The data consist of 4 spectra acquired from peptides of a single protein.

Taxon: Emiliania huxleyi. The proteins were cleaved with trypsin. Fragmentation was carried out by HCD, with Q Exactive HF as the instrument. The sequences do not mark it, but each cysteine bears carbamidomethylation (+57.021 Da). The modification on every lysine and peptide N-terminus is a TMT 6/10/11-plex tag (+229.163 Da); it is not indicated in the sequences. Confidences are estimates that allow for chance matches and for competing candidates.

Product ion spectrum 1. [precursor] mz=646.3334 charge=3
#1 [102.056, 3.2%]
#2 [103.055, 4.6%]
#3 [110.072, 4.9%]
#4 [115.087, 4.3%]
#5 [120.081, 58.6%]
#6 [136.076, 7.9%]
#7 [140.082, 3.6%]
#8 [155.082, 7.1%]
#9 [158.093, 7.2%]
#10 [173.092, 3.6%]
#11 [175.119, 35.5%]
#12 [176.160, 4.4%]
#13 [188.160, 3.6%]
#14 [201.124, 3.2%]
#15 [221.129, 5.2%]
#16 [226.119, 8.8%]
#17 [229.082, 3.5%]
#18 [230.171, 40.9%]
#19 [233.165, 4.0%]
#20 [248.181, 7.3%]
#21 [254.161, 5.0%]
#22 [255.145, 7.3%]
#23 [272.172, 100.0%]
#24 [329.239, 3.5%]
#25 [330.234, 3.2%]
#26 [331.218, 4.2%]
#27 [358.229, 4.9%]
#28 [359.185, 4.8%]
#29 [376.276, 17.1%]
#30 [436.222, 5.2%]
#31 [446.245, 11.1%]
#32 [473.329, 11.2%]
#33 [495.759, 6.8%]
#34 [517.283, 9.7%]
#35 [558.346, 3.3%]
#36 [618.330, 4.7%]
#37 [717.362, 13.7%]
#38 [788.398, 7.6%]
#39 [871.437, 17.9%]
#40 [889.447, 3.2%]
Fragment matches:
272.172,y2
120.081,imm F
230.171,whole tag
175.119,y1
871.437,b7-H2O
717.362,b5
446.245,b2
517.283,b3
788.398,b6
255.145,y2-NH3
158.093,y1-NH3
155.082,int AT-H2O
254.161,y2-H2O
331.218,b1
173.092,int AT
201.124,int IS
102.056,imm E
889.447,b7
Top hit: TDAEAATFISSNIDPR - 99%

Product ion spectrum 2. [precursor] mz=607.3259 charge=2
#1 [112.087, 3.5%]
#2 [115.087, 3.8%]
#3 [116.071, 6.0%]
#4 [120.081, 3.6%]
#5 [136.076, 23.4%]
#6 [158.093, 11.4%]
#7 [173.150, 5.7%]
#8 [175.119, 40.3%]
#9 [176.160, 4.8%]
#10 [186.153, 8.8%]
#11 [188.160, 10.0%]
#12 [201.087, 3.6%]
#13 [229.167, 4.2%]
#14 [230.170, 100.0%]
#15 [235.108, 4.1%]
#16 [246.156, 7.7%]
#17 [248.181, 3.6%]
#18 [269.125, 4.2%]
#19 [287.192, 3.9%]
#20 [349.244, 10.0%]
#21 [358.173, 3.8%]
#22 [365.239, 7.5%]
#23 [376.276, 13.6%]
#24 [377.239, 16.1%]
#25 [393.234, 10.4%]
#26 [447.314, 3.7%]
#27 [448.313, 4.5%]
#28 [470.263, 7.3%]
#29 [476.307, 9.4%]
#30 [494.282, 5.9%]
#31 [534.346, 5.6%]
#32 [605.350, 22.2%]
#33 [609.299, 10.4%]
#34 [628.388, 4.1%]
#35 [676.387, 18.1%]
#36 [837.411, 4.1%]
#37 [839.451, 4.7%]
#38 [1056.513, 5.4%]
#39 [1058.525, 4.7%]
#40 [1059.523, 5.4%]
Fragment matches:
230.170,whole tag
175.119,y1
136.076,imm Y
605.350,b3
676.387,b4
377.239,b1
158.093,y1-NH3
609.299,y5
349.244,a1
476.307,b2
839.451,b5
448.313,a2
235.108,int AY
837.411,y7
358.173,y3-NH3
201.087,int EA
120.081,imm F
112.087,imm R-NH3
Top hit: FVEAYAER - 99%

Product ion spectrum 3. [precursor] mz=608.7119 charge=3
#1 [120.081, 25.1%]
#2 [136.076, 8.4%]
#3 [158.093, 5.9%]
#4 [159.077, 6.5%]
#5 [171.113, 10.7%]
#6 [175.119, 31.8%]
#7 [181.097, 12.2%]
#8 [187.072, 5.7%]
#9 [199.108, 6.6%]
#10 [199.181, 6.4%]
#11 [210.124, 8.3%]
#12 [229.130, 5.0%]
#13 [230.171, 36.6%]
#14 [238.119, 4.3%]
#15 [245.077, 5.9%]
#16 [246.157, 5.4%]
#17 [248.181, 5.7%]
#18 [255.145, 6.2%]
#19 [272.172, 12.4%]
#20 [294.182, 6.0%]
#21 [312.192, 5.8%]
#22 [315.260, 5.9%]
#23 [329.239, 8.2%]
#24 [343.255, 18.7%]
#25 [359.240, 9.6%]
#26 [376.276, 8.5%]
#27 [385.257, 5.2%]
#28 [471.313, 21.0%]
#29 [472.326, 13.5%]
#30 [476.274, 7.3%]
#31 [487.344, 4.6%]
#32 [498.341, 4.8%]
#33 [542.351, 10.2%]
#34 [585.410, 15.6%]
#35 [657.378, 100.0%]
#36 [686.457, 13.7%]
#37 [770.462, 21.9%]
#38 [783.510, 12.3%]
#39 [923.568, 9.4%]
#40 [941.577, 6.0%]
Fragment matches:
657.378,b4
230.171,whole tag
175.119,y1
770.462,b5
471.313,b2
343.255,b1
585.410,y5
686.457,y6
472.326,y4
783.510,y7
181.097,int TP-H2O
171.113,int LG
542.351,b3
359.240,y3
923.568,y9-H2O
199.108,int TP
159.077,int GT
941.577,y9
294.182,int PTL-H2O
315.260,a1
158.093,y1-NH3
312.192,int PTL
187.072,int AD
246.157,y2
229.130,y2-NH3
Top hit: LQADILGTPTLIIAR - 99%

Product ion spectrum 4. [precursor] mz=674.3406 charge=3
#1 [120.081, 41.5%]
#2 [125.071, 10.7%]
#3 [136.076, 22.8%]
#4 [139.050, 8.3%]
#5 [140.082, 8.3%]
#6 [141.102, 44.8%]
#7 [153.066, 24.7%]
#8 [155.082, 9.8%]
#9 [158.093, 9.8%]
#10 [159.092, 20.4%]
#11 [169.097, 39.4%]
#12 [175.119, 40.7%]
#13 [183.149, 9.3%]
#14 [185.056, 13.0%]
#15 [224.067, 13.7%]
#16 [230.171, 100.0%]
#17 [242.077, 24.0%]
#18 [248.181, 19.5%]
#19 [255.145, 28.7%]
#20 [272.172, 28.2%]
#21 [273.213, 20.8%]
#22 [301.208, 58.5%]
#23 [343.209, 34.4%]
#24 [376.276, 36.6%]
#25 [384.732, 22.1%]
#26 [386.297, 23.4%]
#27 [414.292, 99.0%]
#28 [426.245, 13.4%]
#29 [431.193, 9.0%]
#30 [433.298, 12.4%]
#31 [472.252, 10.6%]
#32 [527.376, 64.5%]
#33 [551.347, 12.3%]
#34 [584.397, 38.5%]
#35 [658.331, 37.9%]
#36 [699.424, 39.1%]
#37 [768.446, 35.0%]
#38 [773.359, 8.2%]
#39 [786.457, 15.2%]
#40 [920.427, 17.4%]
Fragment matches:
230.171,whole tag
414.292,b2
527.376,b3
301.208,b1
141.102,int PA-CO
120.081,imm F
175.119,y1
169.097,int PA
699.424,b5
584.397,b4
658.331,y5
768.446,b6-H2O
343.209,y3
255.145,y2-NH3
272.172,y2
386.297,a2
273.213,a1
159.092,imm W
920.427,y7
786.457,b6
472.252,y4
158.093,y1-NH3
431.193,int PAFD
773.359,y6
Top hit: AILGDSM(+15.99)PAFDWEAPR - 99%

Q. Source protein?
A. Isocitrate lyase (ICL1, R1C144).

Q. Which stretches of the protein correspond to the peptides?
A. LQADILGTPTLIIAR (251-265), TDAEAATFISSNIDPR (266-281), AILGDSMPAFDWEAPR (375-390), FVEAYAER (499-506).

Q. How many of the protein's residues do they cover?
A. 9% (55 of 605 residues).